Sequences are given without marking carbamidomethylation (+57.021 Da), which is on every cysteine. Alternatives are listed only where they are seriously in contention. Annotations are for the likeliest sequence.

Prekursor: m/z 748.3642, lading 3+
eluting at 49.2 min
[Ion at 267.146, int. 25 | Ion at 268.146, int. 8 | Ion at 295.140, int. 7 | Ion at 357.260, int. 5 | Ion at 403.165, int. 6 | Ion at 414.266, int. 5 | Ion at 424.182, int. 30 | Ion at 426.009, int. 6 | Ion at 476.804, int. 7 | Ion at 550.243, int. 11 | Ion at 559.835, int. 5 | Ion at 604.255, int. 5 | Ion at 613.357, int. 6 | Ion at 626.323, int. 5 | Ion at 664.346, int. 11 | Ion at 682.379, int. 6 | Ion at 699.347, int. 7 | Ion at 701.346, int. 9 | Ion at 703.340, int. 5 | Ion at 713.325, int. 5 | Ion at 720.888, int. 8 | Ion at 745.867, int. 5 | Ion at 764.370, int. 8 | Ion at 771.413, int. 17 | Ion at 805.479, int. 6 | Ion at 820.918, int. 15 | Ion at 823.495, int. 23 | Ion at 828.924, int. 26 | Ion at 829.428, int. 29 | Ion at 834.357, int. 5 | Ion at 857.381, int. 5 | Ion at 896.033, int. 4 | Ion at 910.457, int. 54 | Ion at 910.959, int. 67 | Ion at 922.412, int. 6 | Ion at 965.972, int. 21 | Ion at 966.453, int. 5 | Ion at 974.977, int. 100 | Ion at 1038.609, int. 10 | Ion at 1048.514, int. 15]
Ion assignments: {"414.266": "y4", "613.357": "y6 +AQ", "823.495": "y8 +PL", "1038.609": "y10 +SK", "664.346": "y12²⁺ +CE", "720.888": "y13²⁺ +L", "771.413": "y14²⁺ +T", "828.924": "y15²⁺ +D", "910.457": "y16²⁺ +Y", "974.977": "y17²⁺ +Q[Deamidated]", "1048.514": "y18²⁺ +F", "699.347": "y18³⁺", "295.140": "b2 +FF", "424.182": "b3 +Q[Deamidated]", "965.972": "y17-H2O²⁺", "267.146": "a2", "829.428": "y15²⁺ 13C", "910.959": "y16²⁺ 13C"}
Peptide call: FFQ[Deamidated]YDTLCESKPLAQGPLK
Chance of being right: 99%
Mods: deamidation on Q3
Calculated mass: 2242.0980 Da
Precursor error: -12.1 ppm
Share of listed intensity explained: 76%
Backbone bonds with an ion: 11 of 18
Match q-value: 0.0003

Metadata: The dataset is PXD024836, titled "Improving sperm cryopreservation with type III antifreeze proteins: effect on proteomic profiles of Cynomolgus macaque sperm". The proteins underwent trypsin digestion. Tandem mass spectra were obtained on timsTOF Pro.